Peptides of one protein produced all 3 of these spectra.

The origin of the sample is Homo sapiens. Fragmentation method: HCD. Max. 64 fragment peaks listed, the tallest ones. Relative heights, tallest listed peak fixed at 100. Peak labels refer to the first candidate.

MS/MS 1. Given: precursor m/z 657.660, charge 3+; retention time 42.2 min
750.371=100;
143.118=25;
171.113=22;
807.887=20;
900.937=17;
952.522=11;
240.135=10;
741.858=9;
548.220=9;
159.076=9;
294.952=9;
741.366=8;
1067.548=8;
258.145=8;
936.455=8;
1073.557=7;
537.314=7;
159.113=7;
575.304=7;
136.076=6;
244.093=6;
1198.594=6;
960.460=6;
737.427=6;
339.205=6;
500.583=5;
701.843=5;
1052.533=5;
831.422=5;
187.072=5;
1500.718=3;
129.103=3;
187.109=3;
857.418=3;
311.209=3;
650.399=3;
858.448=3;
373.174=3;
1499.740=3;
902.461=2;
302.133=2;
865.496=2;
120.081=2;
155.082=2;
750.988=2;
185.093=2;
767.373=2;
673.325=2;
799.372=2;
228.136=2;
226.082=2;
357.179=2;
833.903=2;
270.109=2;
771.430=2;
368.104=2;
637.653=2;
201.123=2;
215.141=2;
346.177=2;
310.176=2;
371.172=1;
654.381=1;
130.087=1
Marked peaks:
- y2 +KY, 310.176
- y4 +AR, 537.314
- y5 +L, 650.399
- y6 +S, 737.427
- y7 +Q, 865.496
- y8 +S, 952.522
- y9 +D, 1067.548
- y10 +M, 1198.594
- y11^2+ +F, 673.325
- y12^2+ +G, 701.843
- y13 +P, 1499.740
- y13^2+, 750.371
- y14^2+ +D, 807.887
- y15^2+ +V, 857.418
- y16^2+ +S, 900.937
- y17^2+ +A, 936.455
- b2 +VA, 171.113
- b3 +S, 258.145
- y13-H2O^2+, 741.366
- y13-NH3^2+, 741.858
- y14-NH3^2+, 799.372
- b3-H2O, 240.135
- b4-H2O, 339.205
- a2, 143.118
- internal PG, 155.082
- internal AS, 159.076
- internal SV-CO, 159.113
- internal SV, 187.109
- internal SL, 201.123
- internal DPG, 270.109
- internal SVD, 302.133
- internal ASVD, 373.174
- internal PGFMD, 548.220
- Imm-F, 120.081
- Imm-Y, 136.076
Putative peptide: VASVDPGFMDSQSLARKY
Confidence in the match: 99%
Not ruled out: none

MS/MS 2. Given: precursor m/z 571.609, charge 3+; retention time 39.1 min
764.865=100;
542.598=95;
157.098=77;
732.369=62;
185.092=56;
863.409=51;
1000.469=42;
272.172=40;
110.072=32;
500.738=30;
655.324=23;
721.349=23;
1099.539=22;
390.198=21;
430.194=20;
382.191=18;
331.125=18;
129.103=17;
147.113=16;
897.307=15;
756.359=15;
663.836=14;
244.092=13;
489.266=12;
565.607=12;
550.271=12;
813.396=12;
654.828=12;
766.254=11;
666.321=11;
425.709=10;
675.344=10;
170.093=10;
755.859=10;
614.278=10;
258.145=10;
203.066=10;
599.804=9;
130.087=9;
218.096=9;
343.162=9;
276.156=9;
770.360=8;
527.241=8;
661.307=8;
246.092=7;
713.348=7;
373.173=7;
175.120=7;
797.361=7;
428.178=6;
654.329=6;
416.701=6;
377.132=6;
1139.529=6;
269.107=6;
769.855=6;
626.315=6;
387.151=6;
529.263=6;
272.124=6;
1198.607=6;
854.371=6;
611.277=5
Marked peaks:
- y1 +K, 147.113
- y2 +E, 276.156
- y3 +N, 390.198
- y4 +V, 489.266
- y5 +W, 675.344
- y6 +G, 732.369
- y7 +M, 863.409
- y8 +H, 1000.469
- y8^2+, 500.738
- y9 +V, 1099.539
- y9^2+, 550.271
- y10 +V, 1198.607
- y10^2+, 599.804
- y11^2+ +Q, 663.836
- y12^2+ +D, 721.349
- y13^2+ +S, 764.865
- y14^2+ +P, 813.396
- y14^3+, 542.598
- b2 +SP, 185.092
- b3 +S, 272.124
- b4 +D, 387.151
- b6 +QV, 614.278
- b7 +V, 713.348
- b8^2+ +H, 425.709
- y1-H2O, 129.103
- y1-NH3, 130.087
- y2-H2O, 258.145
- y3-NH3, 373.173
- y11-H2O^2+, 654.828
- y11-NH3^2+, 655.324
- y13-H2O^2+, 755.859
- y13-NH3^2+, 756.359
- b8-H2O^2+, 416.701
- a2, 157.098
- precursor-H2O^3+, 565.607
- internal SD, 203.066
- internal DQ, 244.092
- internal HM, 269.107
- internal SDQ, 331.125
- internal DQV, 343.162
- internal PSDQ, 428.178
- internal SDQV, 430.194
- internal PSDQVV, 626.315
- Imm-H, 110.072
Putative peptide: SPSDQVVHMGWVNEK
Confidence in the match: 99%
Not ruled out: none

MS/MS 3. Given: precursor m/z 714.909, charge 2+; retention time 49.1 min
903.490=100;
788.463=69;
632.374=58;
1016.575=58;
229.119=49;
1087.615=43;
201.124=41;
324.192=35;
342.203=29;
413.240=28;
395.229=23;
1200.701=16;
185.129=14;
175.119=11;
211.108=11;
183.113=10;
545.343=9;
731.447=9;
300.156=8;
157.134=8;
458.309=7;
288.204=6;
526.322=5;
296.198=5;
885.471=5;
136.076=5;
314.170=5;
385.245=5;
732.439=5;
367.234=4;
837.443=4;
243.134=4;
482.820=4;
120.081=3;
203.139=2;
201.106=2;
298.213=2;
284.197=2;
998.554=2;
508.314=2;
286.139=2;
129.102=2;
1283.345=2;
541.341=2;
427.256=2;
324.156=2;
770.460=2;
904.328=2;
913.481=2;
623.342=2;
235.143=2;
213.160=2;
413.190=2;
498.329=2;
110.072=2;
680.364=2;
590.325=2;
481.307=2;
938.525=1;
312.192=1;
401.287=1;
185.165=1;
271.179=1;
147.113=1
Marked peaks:
- y1 +R, 175.119
- y2 +L, 288.204
- y3 +I, 401.287
- y4 +G, 458.309
- y5 +S, 545.343
- y6 +S, 632.374
- y7 +V, 731.447
- y8 +G, 788.463
- y9 +D, 903.490
- y10 +L, 1016.575
- y11 +A, 1087.615
- y12 +L, 1200.701
- b2 +EV, 229.119
- b3 +L, 342.203
- b4 +A, 413.240
- b5 +L, 526.322
- y2-NH3, 271.179
- y8-H2O, 770.460
- b2-H2O, 211.108
- b3-H2O, 324.192
- b4-H2O, 395.229
- b5-H2O, 508.314
- b6-H2O, 623.342
- b7-H2O, 680.364
- a2, 201.124
- a4, 385.245
- a5, 498.329
- internal LA-CO, 157.134
- internal LA, 185.129
- internal VL-CO, 185.165
- internal VL, 213.160
- internal VLA, 284.197
- internal LDG, 286.139
- internal LAL, 298.213
- internal ALD, 300.156
Putative peptide: EVLALDGVSSGILR
Confidence in the match: 99%
Not ruled out: none

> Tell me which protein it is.
Gamma-2-syntrophin (SNTG2, Q9NY99).

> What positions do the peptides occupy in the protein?
EVLALDGVSSGILR (245-258), SPSDQVVHMGWVNEK (292-306), VASVDPGFMDSQSLARKY (518-535).

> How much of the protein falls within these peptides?
47/539 residues (9%).